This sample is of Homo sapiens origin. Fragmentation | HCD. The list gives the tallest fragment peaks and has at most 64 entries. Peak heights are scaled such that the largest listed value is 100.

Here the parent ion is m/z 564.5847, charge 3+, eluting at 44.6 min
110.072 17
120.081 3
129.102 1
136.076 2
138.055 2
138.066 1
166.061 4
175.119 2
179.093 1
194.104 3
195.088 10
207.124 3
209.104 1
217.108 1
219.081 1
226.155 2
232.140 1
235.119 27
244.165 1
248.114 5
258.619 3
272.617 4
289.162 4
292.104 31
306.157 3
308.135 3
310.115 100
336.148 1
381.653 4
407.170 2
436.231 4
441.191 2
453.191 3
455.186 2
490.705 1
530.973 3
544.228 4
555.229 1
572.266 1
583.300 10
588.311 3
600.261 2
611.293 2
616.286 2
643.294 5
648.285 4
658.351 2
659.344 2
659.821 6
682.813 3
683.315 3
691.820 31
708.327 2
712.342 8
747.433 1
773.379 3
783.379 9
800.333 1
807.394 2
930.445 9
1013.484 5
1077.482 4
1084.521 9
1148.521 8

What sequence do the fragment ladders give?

A precursor at m/z 564.5847 with charge 3+ means a neutral mass of 1690.732 Da.

y series (read from the C-terminus; start 19.018, water plus a proton):
y1 175.119: +156.101 = R
y2 232.140: +57.021 = G
y3 289.162: +57.022 = G
y4 436.231: +147.069 = F
y5 583.300: +147.069 = F
y6 712.342: +129.042 = E
y7 783.379: +71.037 = A
y8 930.445: +147.066 = F
y9 1077.482: +147.037 = M(+15.99)
y10 1148.521: +71.039 = A
Last y ion to MH+: 543.22 = a gap, not read here

b ladder, read from the N-terminal end, beginning with a proton (1.007):
b2 195.088: +194.081 = a gap that could be G + H
b3 310.115: +115.027 = D
b4 407.170: +97.055 = P
b5 544.228: +137.058 = H

The steps fix (194.081 Da)DPHAM[+15.9949]FAEFFGGR, where a mass stands for residues that they leave open.

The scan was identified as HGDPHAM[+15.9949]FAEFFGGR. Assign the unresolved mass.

HG weighs 194.080, for the gap of 194.081.
The whole peptide comes to 1690.731 Da, against 1690.732 measured.

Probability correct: 99%
Marked peaks:
110.072 imm H
120.081 imm F
175.119 y1
195.088 b2
207.124 PH-CO internal
209.104 HA internal
219.081 AM[+15.9949] internal
232.140 y2
235.119 PH internal
272.617 b5^2+
289.162 y3
292.104 b3-H2O
306.157 PHA internal
308.135 b6^2+
310.115 b3
381.653 b7^2+
407.170 b4
436.231 y4
453.191 PHAM[+15.9949] internal
455.186 b8^2+
490.705 b9^2+
544.228 b5
555.229 b10^2+
583.300 y5
600.261 PHAM[+15.9949]F internal
611.293 y11-CH4SO^2+
643.294 y11^2+
659.821 y12-CH4SO^2+
682.813 y12-H2O^2+
683.315 y12-H2O^2+ isotope
691.820 y12^2+
712.342 y6
783.379 y7
930.445 y8
1013.484 y9-CH4SO
1077.482 y9
1084.521 y10-CH4SO
1148.521 y10